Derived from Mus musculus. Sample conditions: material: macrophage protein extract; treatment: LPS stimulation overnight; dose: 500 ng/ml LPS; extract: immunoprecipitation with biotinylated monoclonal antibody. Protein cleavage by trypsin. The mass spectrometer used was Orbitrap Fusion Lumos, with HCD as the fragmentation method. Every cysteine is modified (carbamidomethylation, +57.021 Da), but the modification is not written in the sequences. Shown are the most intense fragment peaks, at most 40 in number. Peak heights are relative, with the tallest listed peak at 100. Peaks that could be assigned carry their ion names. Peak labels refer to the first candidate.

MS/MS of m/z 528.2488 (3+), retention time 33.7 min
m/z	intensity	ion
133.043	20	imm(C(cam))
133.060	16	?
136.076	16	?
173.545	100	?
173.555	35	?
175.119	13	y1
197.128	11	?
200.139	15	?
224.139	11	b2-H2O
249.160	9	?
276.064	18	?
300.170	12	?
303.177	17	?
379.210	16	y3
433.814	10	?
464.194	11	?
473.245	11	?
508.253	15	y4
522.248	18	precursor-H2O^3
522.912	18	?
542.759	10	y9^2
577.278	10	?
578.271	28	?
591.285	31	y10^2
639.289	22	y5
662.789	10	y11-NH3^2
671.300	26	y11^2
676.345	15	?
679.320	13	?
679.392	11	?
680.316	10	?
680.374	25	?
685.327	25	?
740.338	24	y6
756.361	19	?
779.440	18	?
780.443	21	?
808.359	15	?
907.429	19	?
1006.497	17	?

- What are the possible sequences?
  QLCPTDKTMEFGR
Reliability: very strong, 99%

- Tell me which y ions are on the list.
  y1, y3, y4, y5, y6, y9, y10 and y11.

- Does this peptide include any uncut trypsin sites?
  1 in total, after K7.

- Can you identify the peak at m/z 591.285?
  The peak at m/z 591.285 is the ion y10^2, which here means the last 10 residues (PTDKTMEFGR), charge 2+.